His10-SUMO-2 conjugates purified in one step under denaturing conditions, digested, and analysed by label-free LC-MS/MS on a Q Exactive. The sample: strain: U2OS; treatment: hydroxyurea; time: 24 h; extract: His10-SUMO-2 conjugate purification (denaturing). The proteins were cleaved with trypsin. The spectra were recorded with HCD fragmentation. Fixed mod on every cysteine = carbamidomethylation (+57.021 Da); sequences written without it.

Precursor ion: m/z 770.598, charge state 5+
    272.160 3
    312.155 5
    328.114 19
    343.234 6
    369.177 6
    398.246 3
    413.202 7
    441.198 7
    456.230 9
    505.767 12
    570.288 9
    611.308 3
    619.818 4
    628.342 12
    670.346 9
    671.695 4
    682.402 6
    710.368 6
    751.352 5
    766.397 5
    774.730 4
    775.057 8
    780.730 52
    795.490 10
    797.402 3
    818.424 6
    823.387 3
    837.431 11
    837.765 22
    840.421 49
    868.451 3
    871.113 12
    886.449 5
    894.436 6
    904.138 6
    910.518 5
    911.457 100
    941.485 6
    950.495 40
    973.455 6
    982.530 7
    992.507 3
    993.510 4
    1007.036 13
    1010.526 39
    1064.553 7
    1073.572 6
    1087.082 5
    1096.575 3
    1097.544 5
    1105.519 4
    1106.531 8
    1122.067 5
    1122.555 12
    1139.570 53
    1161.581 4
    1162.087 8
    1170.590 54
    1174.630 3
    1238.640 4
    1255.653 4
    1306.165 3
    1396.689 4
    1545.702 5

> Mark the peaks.
y(5): 682.402
y(6): 795.490
y(6)²⁺: 398.246
y(7): 910.518
y(8): 1073.572
y(9): 1174.630
y(15)²⁺: 950.495
y(16)²⁺: 1007.036
y(16)³⁺: 671.695
y(17)²⁺: 1064.553
y(18)²⁺: 1122.067
y(19)²⁺: 1170.590
y(19)³⁺: 780.730
y(20)³⁺: 818.424
y(21)²⁺: 1255.653
y(21)³⁺: 837.431
y(22)²⁺: 1306.165
y(22)³⁺: 871.113
y(23)³⁺: 904.138
b(5): 628.342
b(7): 840.421
b(8): 911.457
b(8)²⁺: 456.230
b(9): 1010.526
b(9)²⁺: 505.767
b(10): 1139.570
b(10)²⁺: 570.288
b(11): 1238.640
b(11)²⁺: 619.818
b(12)²⁺: 670.346
y(15)-H2O²⁺: 941.485
y(19)-H2O²⁺: 1161.581
y(19)-NH3²⁺: 1162.087
b(7)-NH3: 823.387
b(8)-NH3: 894.436
b(9)-NH3: 993.510
a(9): 982.530
int(TGL): 272.160
int(PDD): 328.114
int(LPDD): 441.198
int(PDAVEV): 611.308
y(21)³⁺ isotope: 837.765

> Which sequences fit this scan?
(+43.01)-LIRDSPDAVEVTGLPDDIPFRNPNTYDIHRLEK (confidence 0.99)